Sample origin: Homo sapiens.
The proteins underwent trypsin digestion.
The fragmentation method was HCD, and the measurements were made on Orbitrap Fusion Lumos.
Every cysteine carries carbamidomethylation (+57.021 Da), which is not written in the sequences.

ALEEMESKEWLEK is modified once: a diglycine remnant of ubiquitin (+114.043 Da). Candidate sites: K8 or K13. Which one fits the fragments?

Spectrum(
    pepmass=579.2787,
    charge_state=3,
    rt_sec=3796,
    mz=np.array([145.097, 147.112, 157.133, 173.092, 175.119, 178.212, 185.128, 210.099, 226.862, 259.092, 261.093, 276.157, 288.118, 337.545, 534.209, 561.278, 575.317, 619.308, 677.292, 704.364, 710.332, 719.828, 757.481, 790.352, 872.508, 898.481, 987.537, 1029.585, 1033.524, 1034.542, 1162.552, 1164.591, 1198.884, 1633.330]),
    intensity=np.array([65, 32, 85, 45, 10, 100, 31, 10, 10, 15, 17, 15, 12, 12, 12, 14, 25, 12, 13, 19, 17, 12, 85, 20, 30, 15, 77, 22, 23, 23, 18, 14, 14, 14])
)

Supporting ion data: y1 at 147.112, y4 at 575.317 and y5 at 704.364. Fit: K8, not K13. With the modification at K8, the peptide reads ALEEMESK[GG]EWLEK.

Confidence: secure
Peaks accounted for:
147.112 y1
276.157 y2
575.317 y4
704.364 y5
1033.524 y7
1162.552 y8
185.128 b2
157.133 a2